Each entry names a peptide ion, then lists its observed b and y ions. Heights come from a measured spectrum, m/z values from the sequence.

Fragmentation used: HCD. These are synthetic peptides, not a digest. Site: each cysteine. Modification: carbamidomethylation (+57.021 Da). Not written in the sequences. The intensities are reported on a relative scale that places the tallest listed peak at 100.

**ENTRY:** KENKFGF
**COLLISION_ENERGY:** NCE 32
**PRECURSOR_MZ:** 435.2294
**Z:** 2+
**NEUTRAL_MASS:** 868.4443
# Ion m/z,norm. int.,label
166.086,100,y1
223.108,76,y2
258.145,9,b2
306.661,17,y5(2+)
324.179,4,b5(2+)
352.690,7,b6(2+)
370.176,13,y3
372.188,46,b3
498.271,39,y4
500.283,24,b4
612.314,61,y5
647.351,9,b5
704.373,9,b6
741.357,61,y6

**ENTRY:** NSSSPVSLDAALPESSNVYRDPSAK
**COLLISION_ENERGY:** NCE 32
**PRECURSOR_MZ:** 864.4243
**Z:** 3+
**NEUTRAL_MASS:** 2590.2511
# Ion m/z,norm. int.,label
147.113,4,y1
202.082,72,b2
218.150,7,y2
289.114,7,b3
305.182,4,y3
376.146,5,b4
402.235,100,y4
473.199,2,b5
517.262,4,y5
572.267,1,b6
612.304,4,y11(2+)
673.363,5,y6
725.352,51,y13(2+)
781.894,16,y14(2+)
817.413,11,y15(2+)
836.426,11,y7
852.931,23,y16(2+)
910.445,26,y17(2+)
935.495,4,y8
966.987,13,y18(2+)
1010.503,42,y19(2+)
1060.037,10,y20(2+)
1108.563,43,y21(2+)
1136.569,5,y10
1152.079,9,y22(2+)
1187.562,1,b23(2+)
1195.595,5,y23(2+)
1223.601,10,y11
1352.644,4,y12
1449.697,89,y13
1562.781,10,y14
1633.818,6,y15
1704.855,4,y16
1819.882,3,y17

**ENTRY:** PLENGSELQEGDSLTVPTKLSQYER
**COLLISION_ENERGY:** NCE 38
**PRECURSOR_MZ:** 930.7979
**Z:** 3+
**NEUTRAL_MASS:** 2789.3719
# Ion m/z,norm. int.,label
175.119,35,y1
211.144,23,b2
304.162,4,y2
340.187,15,b3
454.230,7,b4
462.251,4,y7(2+)
467.225,5,y3
561.301,7,y9(2+)
595.283,5,y4
598.283,3,b6
682.315,26,y5
727.326,11,b7
795.400,21,y6
840.410,7,b8
847.441,4,y15(2+)
923.495,12,y7
968.468,4,b9
1024.542,14,y8
1097.511,3,b10
1098.555,2,b21(2+)
1121.595,100,y9
1220.663,14,y10
1269.559,3,b12
1321.711,15,y11
1521.827,4,y13
1693.875,4,y15

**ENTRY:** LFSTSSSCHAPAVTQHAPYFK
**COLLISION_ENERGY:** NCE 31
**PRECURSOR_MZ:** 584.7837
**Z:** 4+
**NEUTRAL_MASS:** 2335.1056
# Ion m/z,norm. int.,label
147.113,42,y1
261.160,49,b2
294.181,25,y2
348.192,5,b3
381.700,20,y6(2+)
457.245,3,y3
496.253,17,y8(2+)
554.297,70,y4
571.944,5,y15(3+)
600.954,6,y16(3+)
623.780,3,b12(2+)
625.334,41,y5
629.833,36,y11(2+)
629.965,26,y17(3+)
663.648,31,y18(3+)
665.351,17,y12(2+)
681.651,5,b19(3+)
692.658,100,y19(3+)
733.881,14,y13(2+)
741.681,12,y20(3+)
762.393,45,y6
813.896,11,y14(2+)
857.412,19,y15(2+)
890.452,11,y7
891.915,15,b17(2+)
900.928,14,y16(2+)
944.444,40,y17(2+)
991.500,23,y8
994.968,10,y18(2+)
1038.484,6,y19(2+)
1090.568,3,y9
1258.658,20,y11

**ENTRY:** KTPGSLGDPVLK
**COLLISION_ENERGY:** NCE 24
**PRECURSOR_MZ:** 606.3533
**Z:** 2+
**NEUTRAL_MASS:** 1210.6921
# Ion m/z,norm. int.,label
147.113,3,y1
230.150,31,b2
260.197,4,y2
456.318,44,y4
491.782,73,y10(2+)
533.301,3,b11(2+)
542.306,32,y11(2+)
584.340,5,b6
628.366,3,y6
756.389,41,b8
828.483,2,y8
885.504,3,y9
952.510,7,b10
982.557,100,y10
1065.594,8,b11
1083.604,13,y11

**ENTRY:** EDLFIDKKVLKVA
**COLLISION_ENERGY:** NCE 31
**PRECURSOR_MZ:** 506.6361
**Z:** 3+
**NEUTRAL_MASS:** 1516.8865
# Ion m/z,norm. int.,label
189.123,21,y2
245.077,26,b2
265.189,2,y5(2+)
317.218,11,y3
329.237,4,y6(2+)
358.161,8,b3
393.284,65,y7(2+)
430.302,13,y4
450.797,36,y8(2+)
505.229,3,b4
507.340,66,y9(2+)
529.371,10,y5
580.874,100,y10(2+)
618.313,1,b5
637.416,33,y11(2+)
657.466,10,y6
665.392,2,b11(2+)
694.929,12,y12(2+)
714.927,4,b12(2+)
785.561,3,y7
900.588,7,y8
1013.672,2,y9

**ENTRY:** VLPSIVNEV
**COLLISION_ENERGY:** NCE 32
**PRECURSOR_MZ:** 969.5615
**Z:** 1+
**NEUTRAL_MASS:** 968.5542
# Ion m/z,norm. int.,label
213.160,23,b2
247.129,5,y2
310.213,5,b3
361.172,12,y3
397.245,100,b4
460.240,10,y4
510.329,22,b5
573.324,3,y5
609.397,16,b6
723.440,2,b7
757.409,67,y7
852.483,6,b8
870.493,3,y8

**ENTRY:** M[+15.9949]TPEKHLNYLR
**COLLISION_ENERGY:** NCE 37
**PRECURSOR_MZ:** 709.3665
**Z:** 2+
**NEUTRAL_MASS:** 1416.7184
# Ion m/z,norm. int.,label
175.119,30,y1
249.090,15,b2
288.203,5,y2
408.230,21,y6(2+)
451.266,7,y3
472.277,14,y7(2+)
536.799,6,y8(2+)
565.309,29,y4
585.325,58,y9(2+)
635.849,10,y10(2+)
678.393,57,y5
815.452,100,y6
943.547,40,y7
1072.590,17,y8
1169.643,67,y9
1270.690,4,y10

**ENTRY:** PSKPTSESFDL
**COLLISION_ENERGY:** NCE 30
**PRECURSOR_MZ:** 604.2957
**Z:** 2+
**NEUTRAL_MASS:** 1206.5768
# Ion m/z,norm. int.,label
132.102,33,y1
185.092,6,b2
247.129,68,y2
313.187,22,b3
364.185,3,b7(2+)
394.197,7,y3
407.701,8,b8(2+)
481.229,9,y4
538.748,100,b10(2+)
598.320,4,b6
727.362,19,b7
814.394,25,b8
895.404,5,y8
961.463,29,b9
1023.499,3,y9
1076.490,33,b10
1110.531,3,y10

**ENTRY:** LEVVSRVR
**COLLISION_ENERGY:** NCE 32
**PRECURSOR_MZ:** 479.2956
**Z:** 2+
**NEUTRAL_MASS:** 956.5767
# Ion m/z,norm. int.,label
175.119,87,y1
243.134,80,b2
342.202,13,b3
358.232,100,y6(2+)
422.754,38,y7(2+)
517.320,11,y4
616.389,35,y5
715.457,15,y6